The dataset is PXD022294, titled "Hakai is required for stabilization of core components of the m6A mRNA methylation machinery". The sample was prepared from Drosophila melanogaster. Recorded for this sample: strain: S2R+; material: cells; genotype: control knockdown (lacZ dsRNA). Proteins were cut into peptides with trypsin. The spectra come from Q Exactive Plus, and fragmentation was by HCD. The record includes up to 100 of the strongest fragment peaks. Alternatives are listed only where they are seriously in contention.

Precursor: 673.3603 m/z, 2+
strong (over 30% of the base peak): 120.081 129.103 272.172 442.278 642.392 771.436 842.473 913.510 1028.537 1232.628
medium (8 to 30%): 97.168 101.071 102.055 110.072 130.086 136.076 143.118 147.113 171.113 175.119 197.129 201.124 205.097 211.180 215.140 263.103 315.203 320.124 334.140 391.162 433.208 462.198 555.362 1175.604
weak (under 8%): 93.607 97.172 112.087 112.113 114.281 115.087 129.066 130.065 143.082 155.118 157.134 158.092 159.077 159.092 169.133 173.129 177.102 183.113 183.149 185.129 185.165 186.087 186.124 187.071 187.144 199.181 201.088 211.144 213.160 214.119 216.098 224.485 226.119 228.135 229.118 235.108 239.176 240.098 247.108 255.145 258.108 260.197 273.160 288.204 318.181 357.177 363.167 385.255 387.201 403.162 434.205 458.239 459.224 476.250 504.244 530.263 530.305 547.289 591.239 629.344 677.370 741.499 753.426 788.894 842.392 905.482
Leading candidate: IGFDAAESLGIPR [0.99]
Formula: C60H96N16O19
Calculated monoisotopic mass: 1344.7038 Da
Matched intensity: 67%
Cleavages seen: 12 of 12
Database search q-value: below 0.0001
Neutral mass: 1344.706 Da
Residues whose order the peaks leave open: none
Fragment matches: 175.119 [y1], 272.172 [y2], 385.255 [y3], 442.278 [y4], 555.362 [y5], 642.392 [y6], 771.436 [y7], 842.473 [y8], 913.510 [y9], 1028.537 [y10], 1175.604 [y11], 1232.628 [y12], 171.113 [b2], 318.181 [b3], 433.208 [b4], 504.244 [b5], 158.092 [y1-NH3], 255.145 [y2-NH3], 753.426 [y7-H2O], 143.118 [a2], 476.250 [a5], 115.087 [internal AA-CO], 143.082 [internal AA], 159.077 [internal DA-CO], 173.129 [internal SL-CO], 177.102 [internal GF-CO], 183.113 [internal SL-H2O], 183.149 [internal IP-CO], 187.071 [internal DA], 201.088 [internal AE], 201.124 [internal SL], 205.097 [internal GF], 211.144 [internal IP], 235.108 [internal FD-CO], 258.108 [internal DAA], 263.103 [internal FD], 320.124 [internal GFD], 334.140 [internal FDA], 391.162 [internal GFDA], 102.055 [Imm-E], 112.087 [Imm-R-NH3], 120.081 [Imm-F]